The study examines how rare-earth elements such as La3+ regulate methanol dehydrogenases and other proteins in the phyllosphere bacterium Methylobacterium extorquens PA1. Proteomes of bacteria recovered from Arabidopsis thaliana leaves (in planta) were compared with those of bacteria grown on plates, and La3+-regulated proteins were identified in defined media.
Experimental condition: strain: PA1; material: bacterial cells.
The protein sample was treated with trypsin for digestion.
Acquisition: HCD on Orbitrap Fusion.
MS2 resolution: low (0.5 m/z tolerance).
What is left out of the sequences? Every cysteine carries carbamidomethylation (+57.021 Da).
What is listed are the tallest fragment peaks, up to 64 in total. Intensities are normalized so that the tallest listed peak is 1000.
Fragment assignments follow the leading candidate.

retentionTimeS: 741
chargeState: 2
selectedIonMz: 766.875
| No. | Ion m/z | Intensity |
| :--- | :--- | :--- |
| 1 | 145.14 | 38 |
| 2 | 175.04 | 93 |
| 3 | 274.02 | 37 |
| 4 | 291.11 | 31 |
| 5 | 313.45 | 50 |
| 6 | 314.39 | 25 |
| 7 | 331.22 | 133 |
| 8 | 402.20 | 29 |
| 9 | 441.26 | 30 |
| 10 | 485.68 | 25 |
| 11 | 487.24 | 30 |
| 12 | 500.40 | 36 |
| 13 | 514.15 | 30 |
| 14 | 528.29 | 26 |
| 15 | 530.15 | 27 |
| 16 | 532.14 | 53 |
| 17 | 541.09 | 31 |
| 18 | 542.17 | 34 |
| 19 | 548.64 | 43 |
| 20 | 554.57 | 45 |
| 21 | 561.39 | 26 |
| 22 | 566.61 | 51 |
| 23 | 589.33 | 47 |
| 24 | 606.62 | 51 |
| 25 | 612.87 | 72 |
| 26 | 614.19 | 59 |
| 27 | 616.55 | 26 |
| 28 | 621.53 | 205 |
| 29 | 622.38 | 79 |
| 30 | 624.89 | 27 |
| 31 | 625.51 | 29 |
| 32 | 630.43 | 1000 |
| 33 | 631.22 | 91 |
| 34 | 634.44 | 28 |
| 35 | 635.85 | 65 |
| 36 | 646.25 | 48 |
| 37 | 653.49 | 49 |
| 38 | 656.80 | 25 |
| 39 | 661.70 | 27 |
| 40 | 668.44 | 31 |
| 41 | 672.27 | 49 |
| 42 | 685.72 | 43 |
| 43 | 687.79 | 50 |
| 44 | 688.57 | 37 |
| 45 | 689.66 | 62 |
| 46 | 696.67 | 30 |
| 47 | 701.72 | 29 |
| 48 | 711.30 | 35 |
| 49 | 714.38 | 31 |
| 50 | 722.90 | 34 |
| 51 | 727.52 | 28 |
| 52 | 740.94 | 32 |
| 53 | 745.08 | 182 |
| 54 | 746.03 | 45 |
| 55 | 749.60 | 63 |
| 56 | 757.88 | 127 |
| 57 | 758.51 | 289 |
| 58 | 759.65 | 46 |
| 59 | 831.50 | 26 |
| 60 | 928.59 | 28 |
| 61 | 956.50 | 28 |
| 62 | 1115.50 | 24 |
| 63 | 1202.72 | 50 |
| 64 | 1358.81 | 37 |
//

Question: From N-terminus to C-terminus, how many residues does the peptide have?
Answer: Residue count: 15.

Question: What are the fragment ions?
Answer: 175.04 is y1 | 274.02 is b3 | 331.22 is y2 | 402.20 is b4 | 441.26 is b5-H2O | 487.24 is y9++ | 532.14 is a6 | 542.17 is b6-H2O | 614.19 is y5-NH3 | 621.53 is y12-H2O++ | 630.43 is y12++ | 757.88 is precursor-H2O++ | 831.50 is b9 | 956.50 is y9-NH3

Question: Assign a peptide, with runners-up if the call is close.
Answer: TGDQGTTGLANGERR
Reliability: secure, 99%
Alternative assignments: -

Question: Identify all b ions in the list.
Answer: b3, b4 and b9.

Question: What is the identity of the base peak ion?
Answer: The peak at m/z 630.43 comes from y12++, that is, the last 12 residues (QGTTGLANGERR), charge 2+.

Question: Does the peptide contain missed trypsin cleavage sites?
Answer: Missed sites: 1, after R14.

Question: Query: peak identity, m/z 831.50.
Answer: That's b9 at m/z 831.50, in other words the first 9 residues (TGDQGTTGL), charge 1+.